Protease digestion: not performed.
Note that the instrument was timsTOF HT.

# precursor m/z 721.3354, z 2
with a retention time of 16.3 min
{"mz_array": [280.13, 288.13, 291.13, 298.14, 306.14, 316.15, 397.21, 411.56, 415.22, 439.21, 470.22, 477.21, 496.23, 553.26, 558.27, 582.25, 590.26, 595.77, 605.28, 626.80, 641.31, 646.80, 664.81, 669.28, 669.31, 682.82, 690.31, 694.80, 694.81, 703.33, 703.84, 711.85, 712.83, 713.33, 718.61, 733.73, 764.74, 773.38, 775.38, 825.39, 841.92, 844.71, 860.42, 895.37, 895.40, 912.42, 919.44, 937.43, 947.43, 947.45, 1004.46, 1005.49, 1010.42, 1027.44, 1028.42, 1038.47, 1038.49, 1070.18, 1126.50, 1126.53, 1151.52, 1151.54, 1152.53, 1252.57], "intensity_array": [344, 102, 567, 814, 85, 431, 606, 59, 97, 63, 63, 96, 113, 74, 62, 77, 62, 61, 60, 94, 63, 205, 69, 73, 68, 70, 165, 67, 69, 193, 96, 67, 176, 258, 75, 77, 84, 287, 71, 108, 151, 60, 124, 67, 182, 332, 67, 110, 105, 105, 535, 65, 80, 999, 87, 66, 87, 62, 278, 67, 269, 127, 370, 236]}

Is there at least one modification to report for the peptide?
Yes, list acetylation on the N-terminus.

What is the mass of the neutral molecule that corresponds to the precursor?
The m/z less the proton mass (1.00728), all multiplied by 2, is 1440.656 Da.

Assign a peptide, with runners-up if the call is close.
[Acetyl]-ATTVDSRSSGFTGN - 0.99

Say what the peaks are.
[(1027.44, "y10"), (298.14, "b3-H2O"), (397.21, "b4-H2O"), (291.13, "y3"), (1004.46, "b10"), (316.15, "b3"), (912.42, "y9"), (773.38, "b7"), (1126.50, "y11"), (713.33, "p-NH3 2+ isotope"), (1252.57, "b12"), (646.80, "b13-NH3 2+"), (895.40, "y9-NH3"), (712.83, "p-NH3 2+"), (1151.54, "b11"), (860.42, "b8"), (825.39, "y8"), (947.45, "b9"), (415.22, "b4"), (477.21, "y5-H2O"), (626.80, "b12 2+"), (1010.42, "y10-NH3"), (582.25, "y6"), (669.28, "y7"), (664.81, "y13 2+"), (605.28, "y12-H2O 2+")]

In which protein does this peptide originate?
V-type proton ATPase subunit B, kidney isoform (Atp6v1b1, Q91YH6), residues 2 to 15.

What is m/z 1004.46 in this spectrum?
m/z: 1004.46 | Ion: b10 | Description: the first 10 residues (ATTVDSRSSG), charge 1+

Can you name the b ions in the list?
b3, b4, b7, b8, b9, b10, b11 and b12.